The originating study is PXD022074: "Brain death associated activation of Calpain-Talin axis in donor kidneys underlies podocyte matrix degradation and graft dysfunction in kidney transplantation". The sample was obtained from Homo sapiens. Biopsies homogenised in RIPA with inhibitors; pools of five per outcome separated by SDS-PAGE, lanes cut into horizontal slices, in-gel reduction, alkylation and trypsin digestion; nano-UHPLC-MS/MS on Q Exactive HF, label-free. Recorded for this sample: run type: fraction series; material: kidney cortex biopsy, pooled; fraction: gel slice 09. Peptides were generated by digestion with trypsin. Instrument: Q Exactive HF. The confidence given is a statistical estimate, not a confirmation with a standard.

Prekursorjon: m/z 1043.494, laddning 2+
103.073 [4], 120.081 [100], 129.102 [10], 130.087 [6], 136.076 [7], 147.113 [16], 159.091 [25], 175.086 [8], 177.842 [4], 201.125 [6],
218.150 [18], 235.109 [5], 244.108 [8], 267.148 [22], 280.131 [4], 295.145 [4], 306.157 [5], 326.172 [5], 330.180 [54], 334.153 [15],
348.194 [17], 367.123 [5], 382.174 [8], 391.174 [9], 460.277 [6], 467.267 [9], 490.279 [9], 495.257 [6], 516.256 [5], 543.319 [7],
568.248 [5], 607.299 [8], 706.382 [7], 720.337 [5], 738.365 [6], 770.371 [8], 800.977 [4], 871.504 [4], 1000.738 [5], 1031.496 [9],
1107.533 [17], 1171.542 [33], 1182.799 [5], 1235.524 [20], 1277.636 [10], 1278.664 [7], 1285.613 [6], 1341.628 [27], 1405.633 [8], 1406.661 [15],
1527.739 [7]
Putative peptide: LSFFWGIGM(+15.99)NFYM(+15.99)EIAK 99%
Mods: oxidation on M9 and oxidation on M13
Elemental formula: C100H140N20O25S2
Share of listed intensity explained: 74%
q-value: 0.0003
Protein match: Methylmalonyl-CoA mutase, mitochondrial (MMUT, P22033)
Protein positions: 305-321
Stretches of unproven order: L1-S2, G8-M9, N10-F11, Y12-M13, E14-I15
Peak assignments:
103.073 [4] n/a, 120.081 [100] F immonium, 129.102 [10] y1-H2O, 130.087 [6] y1-NH3, 136.076 [7] Y immonium, 147.113 [16] y1, 159.091 [25] W immonium, 175.086 [8] n/a, 177.842 [4] n/a, 201.125 [6] b2,
218.150 [18] y2, 235.109 [5] SF internal, 244.108 [8] WG internal, 267.148 [22] FF-CO internal, 280.131 [4] n/a, 295.145 [4] FF internal, 306.157 [5] n/a, 326.172 [5] n/a, 330.180 [54] b3-H2O, 334.153 [15] FW internal,
348.194 [17] b3, 367.123 [5] n/a, 382.174 [8] SFF internal, 391.174 [9] FWG internal, 460.277 [6] y4, 467.267 [9] a4, 490.279 [9] n/a, 495.257 [6] b4, 516.256 [5] y8²⁺, 543.319 [7] n/a,
568.248 [5] n/a, 607.299 [8] n/a, 706.382 [7] y6-CH4SO, 720.337 [5] b6-H2O, 738.365 [6] b6, 770.371 [8] y6, 800.977 [4] n/a, 871.504 [4] n/a, 1000.738 [5] n/a, 1031.496 [9] y8,
1107.533 [17] n/a, 1171.542 [33] y10-CH4SO, 1182.799 [5] n/a, 1235.524 [20] y10, 1277.636 [10] n/a, 1278.664 [7] n/a, 1285.613 [6] n/a, 1341.628 [27] n/a, 1405.633 [8] y12, 1406.661 [15] n/a,
1527.739 [7] y13-CH4SO